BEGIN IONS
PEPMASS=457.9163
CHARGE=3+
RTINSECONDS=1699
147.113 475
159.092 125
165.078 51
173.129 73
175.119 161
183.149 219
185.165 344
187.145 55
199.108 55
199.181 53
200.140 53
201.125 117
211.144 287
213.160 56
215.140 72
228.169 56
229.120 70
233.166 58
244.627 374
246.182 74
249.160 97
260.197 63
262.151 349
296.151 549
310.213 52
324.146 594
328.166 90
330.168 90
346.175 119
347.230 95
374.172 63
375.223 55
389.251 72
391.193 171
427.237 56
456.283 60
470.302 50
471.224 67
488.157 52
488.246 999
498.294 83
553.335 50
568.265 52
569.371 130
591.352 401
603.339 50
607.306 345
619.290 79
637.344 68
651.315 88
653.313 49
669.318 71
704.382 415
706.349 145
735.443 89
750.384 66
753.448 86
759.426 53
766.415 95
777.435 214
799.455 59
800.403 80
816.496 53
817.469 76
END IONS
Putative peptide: VKLDIPSMPESR
How sure: 99%
Not ruled out: none
Mods: none; Elemental formula: C59H102N16O19S; Theoretical neutral mass: 1370.7228 Da; Precursor error: +3.1 ppm; Share of listed intensity explained: 31%; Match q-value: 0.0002; Measured neutral mass: 1370.727 Da; Residues whose order the peaks leave open: V1-K2, L3-D4, P6-S7
Peak labels: 175.119 = y1; 262.151 = y2; 391.193 = y3; 488.246 = y4; 244.627 = y4(2+); 619.290 = y5; 228.169 = b2; 456.283 = b4; 569.371 = b5; 753.448 = b7; 374.172 = y3-17; 471.224 = y4-17; 211.144 = b2-17; 735.443 = b7-18

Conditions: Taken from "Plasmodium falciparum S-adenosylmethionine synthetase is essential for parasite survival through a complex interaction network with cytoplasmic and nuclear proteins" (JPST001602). Conditions of this sample: organism: Plasmodium falciparum; strain: NF54; extract: streptavidin pull-down of biotinylated proteins; method: nanoLC-MS/MS Orbitrap Exploris 480 DDA positive mode. Protein digestion was performed with trypsin. Fragmented by HCD.